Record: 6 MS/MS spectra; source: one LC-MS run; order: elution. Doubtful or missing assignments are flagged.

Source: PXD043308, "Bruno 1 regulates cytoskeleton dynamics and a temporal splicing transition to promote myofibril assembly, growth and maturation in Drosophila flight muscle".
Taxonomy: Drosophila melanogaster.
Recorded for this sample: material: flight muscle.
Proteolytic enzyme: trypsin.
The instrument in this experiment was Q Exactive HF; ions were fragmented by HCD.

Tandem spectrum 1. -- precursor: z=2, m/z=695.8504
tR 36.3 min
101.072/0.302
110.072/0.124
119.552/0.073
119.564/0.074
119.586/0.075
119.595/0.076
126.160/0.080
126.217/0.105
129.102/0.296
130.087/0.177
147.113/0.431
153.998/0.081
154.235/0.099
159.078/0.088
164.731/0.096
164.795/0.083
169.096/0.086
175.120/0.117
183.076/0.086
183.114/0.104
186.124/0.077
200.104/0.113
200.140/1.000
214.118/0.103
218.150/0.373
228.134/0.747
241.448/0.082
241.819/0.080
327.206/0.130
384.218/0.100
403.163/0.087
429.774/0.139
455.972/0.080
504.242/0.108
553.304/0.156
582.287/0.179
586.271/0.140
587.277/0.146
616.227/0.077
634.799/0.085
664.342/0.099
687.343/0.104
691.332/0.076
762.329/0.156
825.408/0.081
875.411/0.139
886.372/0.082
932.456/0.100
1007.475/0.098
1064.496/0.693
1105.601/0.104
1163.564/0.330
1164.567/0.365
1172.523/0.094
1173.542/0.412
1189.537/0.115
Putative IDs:
- NLVGVTHTEAEAK with a sodium ion in place of a proton (+21.982 Da); the site is not settled (tentative)
Fragment ions: y1 147.113, y2 218.150, y9 1007.475, y9²⁺ 504.242, y10 1064.496, y11 1163.564, y11²⁺ 582.287, b2 228.134, b3 327.206, b4 384.218, b11 1173.542, b11²⁺ 587.277, y1-H2O 129.102, y1-NH3 130.087, a2 200.140, p-NH3²⁺ 687.343, imm. H 110.072, y11 iso1 1164.567

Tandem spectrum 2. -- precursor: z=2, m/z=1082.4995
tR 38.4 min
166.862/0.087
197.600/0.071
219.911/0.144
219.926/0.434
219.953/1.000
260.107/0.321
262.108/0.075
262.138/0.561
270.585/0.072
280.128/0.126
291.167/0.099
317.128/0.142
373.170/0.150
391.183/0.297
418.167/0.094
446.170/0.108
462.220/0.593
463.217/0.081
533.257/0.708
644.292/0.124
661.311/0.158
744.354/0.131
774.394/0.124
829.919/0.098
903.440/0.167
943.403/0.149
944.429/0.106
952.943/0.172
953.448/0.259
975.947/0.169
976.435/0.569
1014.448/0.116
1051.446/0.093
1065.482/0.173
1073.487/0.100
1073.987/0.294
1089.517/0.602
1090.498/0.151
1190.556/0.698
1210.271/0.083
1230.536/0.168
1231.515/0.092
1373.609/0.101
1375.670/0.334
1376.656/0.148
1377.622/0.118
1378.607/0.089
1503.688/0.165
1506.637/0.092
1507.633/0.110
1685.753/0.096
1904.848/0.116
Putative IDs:
- MQGETNQK[Carbamidomethyl]TGEELQAAEDK (good)
Intensity explained: 57%
Fragment ions: y2 262.138, y3 391.183, y4 462.220, y5 533.257, y6 661.311, y7 774.394, y8 903.440, y10 1089.517, y11 1190.556, y12 1375.670, y17²⁺ 952.943, b2 260.107, b3 317.128, b4 446.170, b13 1503.688, y3-H2O 373.170, y6-NH3 644.292, y17-NH3²⁺ 944.429, b15-NH3 1685.753, b17-NH3²⁺ 943.403, p-H2O²⁺ 1073.487, p-NH3²⁺ 1073.987, y17²⁺ iso1 953.448

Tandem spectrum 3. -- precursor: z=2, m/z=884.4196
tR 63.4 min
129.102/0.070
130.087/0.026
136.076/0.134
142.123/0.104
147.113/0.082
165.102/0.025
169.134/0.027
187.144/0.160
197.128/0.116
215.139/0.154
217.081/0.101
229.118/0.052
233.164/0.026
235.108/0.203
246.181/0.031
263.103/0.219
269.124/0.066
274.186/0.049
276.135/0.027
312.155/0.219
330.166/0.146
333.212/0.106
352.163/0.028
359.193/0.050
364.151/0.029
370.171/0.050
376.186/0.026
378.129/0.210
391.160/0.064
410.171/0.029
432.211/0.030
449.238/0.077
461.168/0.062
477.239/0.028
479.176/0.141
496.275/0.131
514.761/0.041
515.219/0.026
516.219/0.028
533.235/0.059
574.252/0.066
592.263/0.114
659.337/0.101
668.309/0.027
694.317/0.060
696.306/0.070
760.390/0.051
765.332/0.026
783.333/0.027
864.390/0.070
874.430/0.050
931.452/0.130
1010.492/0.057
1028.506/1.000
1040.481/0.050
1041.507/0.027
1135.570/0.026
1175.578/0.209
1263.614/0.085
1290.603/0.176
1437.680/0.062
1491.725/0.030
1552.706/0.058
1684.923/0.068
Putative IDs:
- LTDFDFPGNTYYSVK selected as M+1 (firm)
Intensity explained: 80%
Fragment ions: y1 147.113, y2 246.181, y3 333.212, y4 496.275, y5 659.337, y6 760.390, y7 874.430, y8 931.452, y9 1028.506, y9²⁺ 514.761, y10 1175.578, y11 1290.603, y12 1437.680, y13 1552.706, b2 215.139, b3 330.166, b4 477.239, b5 592.263, y1-H2O 129.102, y1-NH3 130.087, y9-H2O 1010.492, b2-H2O 197.128, b3-H2O 312.155, b5-H2O 574.252, a2 187.144, a4 449.238, int(TD) 217.081, int(DF-CO) 235.108, int(DF) 263.103, int(PGN) 269.124, int(TDF) 364.151, int(PGNT) 370.171, int(DFD) 378.129, int(FDF) 410.171, int(TDFD) 479.176, int(PGNTY) 533.235, imm. Y 136.076

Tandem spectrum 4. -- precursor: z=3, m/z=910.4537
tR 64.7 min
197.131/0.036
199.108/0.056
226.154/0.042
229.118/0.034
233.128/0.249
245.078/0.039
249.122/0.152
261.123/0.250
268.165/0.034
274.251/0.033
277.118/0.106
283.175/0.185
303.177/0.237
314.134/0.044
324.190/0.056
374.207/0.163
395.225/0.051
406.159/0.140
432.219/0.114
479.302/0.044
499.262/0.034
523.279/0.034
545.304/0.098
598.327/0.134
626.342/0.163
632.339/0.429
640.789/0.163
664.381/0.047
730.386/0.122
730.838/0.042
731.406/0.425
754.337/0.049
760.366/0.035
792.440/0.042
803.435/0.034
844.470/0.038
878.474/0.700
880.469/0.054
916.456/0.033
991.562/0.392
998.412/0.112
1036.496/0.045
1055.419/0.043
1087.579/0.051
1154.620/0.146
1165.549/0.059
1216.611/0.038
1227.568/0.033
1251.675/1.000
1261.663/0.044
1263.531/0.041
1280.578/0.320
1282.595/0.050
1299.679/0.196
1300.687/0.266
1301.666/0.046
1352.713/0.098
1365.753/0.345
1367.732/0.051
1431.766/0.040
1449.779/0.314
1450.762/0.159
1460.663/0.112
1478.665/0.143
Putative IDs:
- PK[Carbamidomethyl]PVANQEDEDPTPYLFVSLEQR (fair)
- [Carbamidomethyl]-PKPVANQEDEDPTPYLFVSLEQR (speculative)
Fragment ions for the first candidate: y2 303.177, y3 432.219, y4 545.304, y5 632.339, y6 731.406, y7 878.474, y8 991.562, y9 1154.620, y10 1251.675, y10²⁺ 626.342, y11 1352.713, y12 1449.779, b2 283.175, b4 479.302, b6 664.381, b7 792.440, b9 1036.496, b10 1165.549, b11 1280.578, b11²⁺ 640.789, b13 1478.665, y12-H2O 1431.766, b11-NH3 1263.531, b13-H2O 1460.663, b13-H2O²⁺ 730.838, int(PV) 197.131, int(PT) 199.108, int(PY-CO) 233.128, int(ED) 245.078, int(PY) 261.123, int(PVA) 268.165, int(DPT) 314.134, int(PYL) 374.207

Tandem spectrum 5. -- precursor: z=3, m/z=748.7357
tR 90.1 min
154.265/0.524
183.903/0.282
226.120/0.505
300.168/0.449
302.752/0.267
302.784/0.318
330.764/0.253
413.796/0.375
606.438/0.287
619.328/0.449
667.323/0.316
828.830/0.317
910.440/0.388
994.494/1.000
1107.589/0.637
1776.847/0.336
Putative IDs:
- WLVDGNPQLILFDIGSAAWK selected as M+1 (good)
Intensity explained: 56%
Fragment ions: y6 619.328, y9 994.494, y10 1107.589, b2 300.168, b8 910.440, b6-H2O 667.323, int(PQ) 226.120

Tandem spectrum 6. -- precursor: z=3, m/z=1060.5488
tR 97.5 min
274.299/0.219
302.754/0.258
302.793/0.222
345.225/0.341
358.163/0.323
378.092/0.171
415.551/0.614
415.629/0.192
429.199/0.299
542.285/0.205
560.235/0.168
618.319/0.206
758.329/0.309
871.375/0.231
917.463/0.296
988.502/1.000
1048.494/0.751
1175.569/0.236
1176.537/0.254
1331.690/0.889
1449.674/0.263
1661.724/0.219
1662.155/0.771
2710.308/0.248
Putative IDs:
- ALDEILPFM[Oxidation]LQGLSDADPFVAENTLDGLR selected as M+3 (tentative)
Fragment ions: y3 345.225, y8 917.463, y9 988.502, y12 1331.690, b4 429.199, b5 542.285, int(LDE) 358.163